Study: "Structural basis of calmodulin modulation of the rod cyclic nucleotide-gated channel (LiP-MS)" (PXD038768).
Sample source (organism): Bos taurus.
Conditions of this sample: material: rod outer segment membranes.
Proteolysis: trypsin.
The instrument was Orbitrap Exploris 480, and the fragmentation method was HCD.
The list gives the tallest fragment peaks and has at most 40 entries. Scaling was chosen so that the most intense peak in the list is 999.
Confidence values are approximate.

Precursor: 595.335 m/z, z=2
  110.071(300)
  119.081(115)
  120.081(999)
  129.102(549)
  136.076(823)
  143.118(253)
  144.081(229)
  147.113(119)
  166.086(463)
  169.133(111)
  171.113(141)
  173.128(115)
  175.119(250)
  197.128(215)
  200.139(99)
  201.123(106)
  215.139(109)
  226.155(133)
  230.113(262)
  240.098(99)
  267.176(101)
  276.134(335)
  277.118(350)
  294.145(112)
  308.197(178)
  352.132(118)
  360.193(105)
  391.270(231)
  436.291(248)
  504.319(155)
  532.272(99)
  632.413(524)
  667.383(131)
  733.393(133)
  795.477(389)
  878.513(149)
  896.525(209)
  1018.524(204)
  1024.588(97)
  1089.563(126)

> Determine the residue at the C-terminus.
F, that is, phenylalanine.

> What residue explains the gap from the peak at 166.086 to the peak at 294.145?
A gap of 128.059 fits glutamine (Q), residue mass 128.059.

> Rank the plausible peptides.
KPPLPVYTQF
Reliability: 99%
Also possible: none close

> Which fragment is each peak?
- imm. F, 120.081
- imm. Y, 136.076
- b6, 632.413
- y1, 166.086
- b7, 795.477
- y2-NH3, 277.118
- y2-H2O, 276.134
- internal-TQ, 230.113
- b4, 436.291
- internal-PV, 197.128
- b8, 896.525
- b6-NH3 2+, 308.197
- internal-PPLPV, 504.319
- b8-H2O, 878.513
- b2, 226.155
- internal-PPLPVY, 667.383
- y2, 294.145
- internal-PV-CO, 169.133
- internal-PVY, 360.193
- b5 2+, 267.176
- b9, 1024.588

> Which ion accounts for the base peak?
Identity of m/z 120.081: imm. F - the immonium ion of phenylalanine.

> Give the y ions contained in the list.
y1 and y2.

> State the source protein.
SCARB2 protein (SCARB2, A6QQP4), residues 55 to 64.